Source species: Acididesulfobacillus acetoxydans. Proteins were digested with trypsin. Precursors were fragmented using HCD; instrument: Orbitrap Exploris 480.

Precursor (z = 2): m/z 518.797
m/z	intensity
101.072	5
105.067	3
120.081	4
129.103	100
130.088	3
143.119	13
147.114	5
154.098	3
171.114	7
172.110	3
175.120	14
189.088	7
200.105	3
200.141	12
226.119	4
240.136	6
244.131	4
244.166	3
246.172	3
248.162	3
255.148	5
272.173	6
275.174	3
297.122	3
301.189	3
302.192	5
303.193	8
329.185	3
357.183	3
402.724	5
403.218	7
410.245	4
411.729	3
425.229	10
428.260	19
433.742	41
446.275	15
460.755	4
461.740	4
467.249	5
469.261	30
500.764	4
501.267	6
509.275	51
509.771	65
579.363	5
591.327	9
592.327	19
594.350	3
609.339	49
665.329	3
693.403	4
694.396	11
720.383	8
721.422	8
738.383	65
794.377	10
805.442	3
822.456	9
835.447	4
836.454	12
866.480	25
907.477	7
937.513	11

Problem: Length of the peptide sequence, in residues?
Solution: 9 amino acid residues.

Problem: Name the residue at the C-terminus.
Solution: R, that is, arginine.

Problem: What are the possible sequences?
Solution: VAKEYGITR, confident

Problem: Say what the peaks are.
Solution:
738.383 → y6
609.339 → y5
433.742 → y7++
469.261 → y8++
866.480 → y7
428.260 → y4-H2O
446.275 → y4
175.120 → y1
143.119 → a2
200.141 → int AK
937.513 → y8
425.229 → y7-NH3++
591.327 → y5-H2O
171.114 → b2
410.245 → b4-H2O
329.185 → int AKE

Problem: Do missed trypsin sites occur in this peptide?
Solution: After K3; 1 in total.

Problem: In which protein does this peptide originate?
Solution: Acetyl-CoA acetyltransferase (DEACI_1115, A0A8S0WEZ2), residues 164 to 172.